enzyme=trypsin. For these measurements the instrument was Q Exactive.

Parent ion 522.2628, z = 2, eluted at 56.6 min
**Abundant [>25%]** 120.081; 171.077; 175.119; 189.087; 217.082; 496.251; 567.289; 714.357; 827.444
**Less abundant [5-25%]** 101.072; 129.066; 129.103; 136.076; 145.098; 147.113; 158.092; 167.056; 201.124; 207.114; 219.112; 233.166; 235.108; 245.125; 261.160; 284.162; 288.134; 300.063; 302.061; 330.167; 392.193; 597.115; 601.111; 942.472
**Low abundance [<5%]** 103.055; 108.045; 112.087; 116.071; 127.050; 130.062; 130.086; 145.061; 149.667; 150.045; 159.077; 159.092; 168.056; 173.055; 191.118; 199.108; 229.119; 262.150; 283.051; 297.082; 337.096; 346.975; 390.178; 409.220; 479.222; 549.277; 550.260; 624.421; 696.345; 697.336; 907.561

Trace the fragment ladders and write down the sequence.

Charge 2+ and m/z 522.2628 put the neutral mass of the precursor at 1042.511 Da.

Reading from the C-terminal end, the y series starts at water plus a proton (19.018):
y1 175.119: +156.101 = R
y2 262.150: +87.031 = S
y3 409.220: +147.070 = F
y4 496.251: +87.031 = S
y5 567.289: +71.038 = A
y6 714.357: +147.068 = F
y7 827.444: +113.087 = L/I
y8 942.472: +115.028 = D
Step from the last y ion to MH+: 101.05 = T

b fragments, read from the N-terminus, starting with one proton (1.007):
b2 217.082: +216.075 = tentatively D + T, or E + S, order unknown
b3 330.167: +113.085 = L/I

The spectrum matches TDLFASFSR, whose calculated mass is 1042.508 Da. Note that the steps do not separate L from I.

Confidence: 0.99
Annotated peaks:
567.289: y5
714.357: y6
217.082: b2
120.081: Imm-F
827.444: y7
496.251: y4
189.087: a2
175.119: y1
245.125: y2-NH3
330.167: b3
233.166: internal-LF-CO
392.193: y3-NH3
158.092: y1-NH3
235.108: internal-SF
219.112: internal-FA
207.114: internal-SF-CO
261.160: internal-LF
201.124: internal-DL-CO
942.472: y8
696.345: y6-H2O
479.222: y4-NH3
549.277: y5-H2O
262.150: y2
191.118: internal-FA-CO
550.260: y5-NH3
409.220: y3
159.077: internal-AS
697.336: y6-NH3
229.119: internal-DL
112.087: Imm-R-NH3